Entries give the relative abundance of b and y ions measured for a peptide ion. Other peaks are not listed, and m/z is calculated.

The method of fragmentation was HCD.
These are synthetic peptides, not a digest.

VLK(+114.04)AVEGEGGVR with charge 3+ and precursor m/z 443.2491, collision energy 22
175.119	80	y1
194.619	20	y4++
213.160	410	b2
259.140	30	y5++
263.671	30	b4++
274.187	30	y2
287.651	80	y6++
313.205	50	b5++
331.209	90	y3
352.172	40	y7++
377.727	90	b6++
388.230	749	y4
406.237	30	b7++
455.298	50	b3
470.759	50	b8++
499.269	30	b9++
517.273	140	y5
526.335	140	b4
558.294	999	y10++
574.294	769	y6
614.836	260	y11++
625.403	230	b5
703.337	370	y7
754.446	110	b6
802.405	70	y8
811.467	100	b7
873.442	30	y9

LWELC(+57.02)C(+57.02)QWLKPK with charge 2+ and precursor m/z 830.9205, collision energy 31
147.113	80	y1
244.166	999	y2
300.171	799	b2
372.261	420	y3
429.213	460	b3
485.345	110	y4
542.297	60	b4
560.276	90	y8++
616.818	140	y9++
671.424	130	y5
681.339	210	y10++
702.328	40	b5
774.379	290	y11++
799.482	60	y6
862.359	40	b6
959.513	200	y7
990.417	160	b7
1119.544	460	y8
1176.496	110	b8
1232.628	380	y9
1289.581	80	b9
1361.670	470	y10
1417.676	20	b10
1547.750	20	y11

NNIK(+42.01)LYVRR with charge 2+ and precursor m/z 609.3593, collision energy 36
175.119	849	y1
229.093	999	b2
331.220	30	y2
342.177	350	b3
353.722	30	y5++
430.288	30	y3
438.774	100	y6++
495.316	180	y7++
512.283	140	b4
552.338	240	y8++
593.352	150	y4
625.367	40	b5
706.436	160	y5
876.541	240	y6
989.625	80	y7

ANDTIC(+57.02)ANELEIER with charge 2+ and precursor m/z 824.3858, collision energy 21
175.119	100	y1
186.087	70	b2
301.114	140	b3
304.162	200	y2
402.162	370	b4
417.246	230	y3
487.251	120	y8++
515.246	350	b5
546.288	210	y4
567.266	50	y9++
623.808	50	y10++
659.372	150	y5
674.332	50	y11++
675.277	90	b6
731.846	80	y12++
746.314	80	b7
788.415	120	y6
788.867	30	y13++
860.357	30	b8
902.458	290	y7
973.495	300	y8
989.399	50	b9
1102.483	40	b10
1133.526	999	y9
1231.526	40	b11
1246.610	200	y10
1344.610	30	b12
1347.657	70	y11
1462.684	40	y12
1473.653	20	b13

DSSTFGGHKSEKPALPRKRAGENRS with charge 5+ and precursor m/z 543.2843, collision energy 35
106.050	61	y1
203.066	908	b2
290.098	30	b3
376.194	91	y3
484.611	484	y13+++
527.310	605	y14+++
570.324	212	y15+++
585.826	61	y10++
599.334	999	y16+++
642.033	454	y17+++
642.368	484	y11++
687.719	61	y18+++
706.726	61	y19+++
725.733	303	y20+++
726.413	333	y13++
774.756	151	y21+++

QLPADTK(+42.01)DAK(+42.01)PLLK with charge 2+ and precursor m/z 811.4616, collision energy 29
147.113	100	y1
242.150	180	b2
260.197	130	y2
373.281	30	y3
470.334	480	y4
640.439	100	y5
690.890	999	y12++
711.476	160	y6
826.503	230	y7
911.447	180	b8
982.484	30	b9
996.609	140	y8
1097.656	130	y9
1212.683	160	y10
1283.721	80	y11
1380.773	400	y12

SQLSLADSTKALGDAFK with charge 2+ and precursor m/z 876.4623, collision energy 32
147.113	130	y1
216.098	999	b2
294.181	130	y2
329.182	260	b3
365.218	150	y3
416.214	150	b4
480.245	30	y4
529.298	30	b5
537.267	170	y5
576.798	20	y11++
600.335	40	b6
612.317	70	y12++
650.351	130	y6
668.859	60	y13++
712.375	140	y14++
715.362	20	b7
721.388	170	y7
768.917	140	y15++
832.946	10	y16++
849.483	70	y8
950.531	60	y9
1031.537	10	b10
1037.563	150	y10
1102.574	40	b11
1152.589	200	y11
1215.658	30	b12
1223.627	290	y12
1336.711	120	y13
1387.706	40	b14
1423.743	200	y14
1458.743	20	b15
1536.827	60	y15

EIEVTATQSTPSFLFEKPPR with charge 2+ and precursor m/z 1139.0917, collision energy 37
175.119	347	y1
243.134	568	b2
369.224	988	y3
372.177	610	b3
471.245	179	b4
497.319	631	y4
572.293	74	b5
609.338	116	y10++
626.362	147	y5
773.430	137	y6
886.515	116	y7
1033.583	95	y8
1217.668	999	y10
1318.715	242	y11
1405.747	536	y12
1533.806	179	y13
1634.854	273	y14
1705.891	158	y15
1806.938	179	y16

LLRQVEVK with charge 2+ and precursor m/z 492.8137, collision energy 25
147.113	280	y1
246.181	619	y2
370.227	80	b6++
375.224	30	y3
419.761	10	b7++
610.404	70	b5
739.446	999	b6
758.452	10	y6
838.515	470	b7

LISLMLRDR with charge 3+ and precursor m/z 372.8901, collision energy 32
175.119	250	y1
227.175	40	b2
280.169	20	y4++
290.146	40	y2
345.689	50	y5++
402.231	80	y6++
445.747	999	y7++
446.247	470	y3
502.289	290	y8++
559.331	20	y4
690.372	30	y5

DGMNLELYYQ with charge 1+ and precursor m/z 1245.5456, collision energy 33
147.076	500	y1
304.096	380	b3
310.140	839	y2
418.139	799	b4
473.203	90	y3
531.223	999	b5
660.266	779	b6
773.350	350	b7
936.413	150	b8